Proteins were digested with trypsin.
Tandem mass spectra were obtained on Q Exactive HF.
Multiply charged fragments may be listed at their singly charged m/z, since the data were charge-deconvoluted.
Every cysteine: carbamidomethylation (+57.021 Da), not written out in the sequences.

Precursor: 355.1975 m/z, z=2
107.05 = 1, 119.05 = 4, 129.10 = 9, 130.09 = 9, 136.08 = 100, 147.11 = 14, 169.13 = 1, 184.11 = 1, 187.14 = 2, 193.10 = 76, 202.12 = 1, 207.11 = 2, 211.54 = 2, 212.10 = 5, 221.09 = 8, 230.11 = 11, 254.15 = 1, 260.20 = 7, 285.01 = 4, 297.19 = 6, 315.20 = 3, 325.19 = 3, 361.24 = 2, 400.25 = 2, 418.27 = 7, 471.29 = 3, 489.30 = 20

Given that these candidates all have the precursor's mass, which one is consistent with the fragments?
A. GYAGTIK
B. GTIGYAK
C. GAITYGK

Answer: A
Number of matched b and y ions: 6 for A, 1 for B and 1 for C.

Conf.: firm
Fragment assignments:
- y1-18, 129.10
- y1-17, 130.09
- imm Y, 136.08
- y1, 147.11
- a2, 193.10
- internal-AGT-18, 212.10
- b2, 221.09
- internal-AGT, 230.11
- y2, 260.20
- y3, 361.24
- y4-18, 400.25
- y4, 418.27
- y5-18, 471.29
- y5, 489.30